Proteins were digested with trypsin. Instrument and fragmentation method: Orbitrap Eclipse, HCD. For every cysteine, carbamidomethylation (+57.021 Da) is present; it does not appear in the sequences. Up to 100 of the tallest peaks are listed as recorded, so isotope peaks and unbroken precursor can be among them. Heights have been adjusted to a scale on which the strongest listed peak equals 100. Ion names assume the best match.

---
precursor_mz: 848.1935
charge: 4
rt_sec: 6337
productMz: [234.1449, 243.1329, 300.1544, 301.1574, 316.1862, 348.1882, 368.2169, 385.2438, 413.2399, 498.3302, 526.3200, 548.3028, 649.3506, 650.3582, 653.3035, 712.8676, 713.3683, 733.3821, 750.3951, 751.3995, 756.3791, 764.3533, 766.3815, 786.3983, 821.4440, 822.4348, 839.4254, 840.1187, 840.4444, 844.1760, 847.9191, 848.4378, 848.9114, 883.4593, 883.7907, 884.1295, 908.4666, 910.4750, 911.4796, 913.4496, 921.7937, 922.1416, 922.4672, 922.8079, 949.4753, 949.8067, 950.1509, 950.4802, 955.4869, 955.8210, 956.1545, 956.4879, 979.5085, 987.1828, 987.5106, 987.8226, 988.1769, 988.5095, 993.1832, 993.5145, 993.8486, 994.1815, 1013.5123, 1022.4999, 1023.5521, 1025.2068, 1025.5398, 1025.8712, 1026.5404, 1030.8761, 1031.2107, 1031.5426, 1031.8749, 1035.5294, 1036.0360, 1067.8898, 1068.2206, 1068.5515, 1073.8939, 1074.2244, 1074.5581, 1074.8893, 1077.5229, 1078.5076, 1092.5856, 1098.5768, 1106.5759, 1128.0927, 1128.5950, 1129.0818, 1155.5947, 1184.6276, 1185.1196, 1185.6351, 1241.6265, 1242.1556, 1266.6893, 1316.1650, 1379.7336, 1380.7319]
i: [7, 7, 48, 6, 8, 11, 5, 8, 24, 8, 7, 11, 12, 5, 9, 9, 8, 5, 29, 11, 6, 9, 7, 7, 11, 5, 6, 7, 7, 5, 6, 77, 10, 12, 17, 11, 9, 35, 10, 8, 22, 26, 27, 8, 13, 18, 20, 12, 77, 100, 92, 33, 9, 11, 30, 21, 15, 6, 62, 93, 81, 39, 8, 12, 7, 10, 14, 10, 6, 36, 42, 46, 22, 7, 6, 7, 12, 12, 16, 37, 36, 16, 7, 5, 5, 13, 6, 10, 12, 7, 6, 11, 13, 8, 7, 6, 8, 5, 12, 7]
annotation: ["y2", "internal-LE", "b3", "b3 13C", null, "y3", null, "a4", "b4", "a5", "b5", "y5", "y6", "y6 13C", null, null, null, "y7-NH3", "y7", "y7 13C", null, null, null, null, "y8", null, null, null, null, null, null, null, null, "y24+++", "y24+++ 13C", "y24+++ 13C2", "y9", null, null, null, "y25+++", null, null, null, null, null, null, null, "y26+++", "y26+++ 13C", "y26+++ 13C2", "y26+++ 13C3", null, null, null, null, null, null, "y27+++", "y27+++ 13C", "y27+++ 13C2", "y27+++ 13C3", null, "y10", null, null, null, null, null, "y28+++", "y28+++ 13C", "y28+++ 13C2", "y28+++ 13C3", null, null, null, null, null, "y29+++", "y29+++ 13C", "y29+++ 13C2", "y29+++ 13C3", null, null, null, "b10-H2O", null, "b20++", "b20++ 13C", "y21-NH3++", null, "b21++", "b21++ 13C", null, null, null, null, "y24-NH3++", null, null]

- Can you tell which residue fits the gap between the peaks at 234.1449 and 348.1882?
  The match is asparagine (N): gap 114.0433, residue mass 114.0429.

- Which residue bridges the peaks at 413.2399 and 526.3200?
  Gap 113.0801: leucine or isoleucine (L/I), residue mass 113.0841.

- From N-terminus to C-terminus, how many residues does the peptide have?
  31 residues in total.

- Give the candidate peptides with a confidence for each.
  GLEILTDMSRPVQLSDRETLLNSATTSLNSK
How sure: firm

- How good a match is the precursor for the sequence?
  We calculate m/z 848.1950, so the error is -1.7 ppm.

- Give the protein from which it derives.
  T-complex protein 1 subunit delta (Cct4, A0A8C2MDL6), residues 144 to 174.

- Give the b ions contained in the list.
  b3, b4, b5, b20 and b21.

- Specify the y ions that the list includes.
  y2, y3, y5, y6, y7, y8, y9, y10, y24, y25, y26, y27, y28 and y29.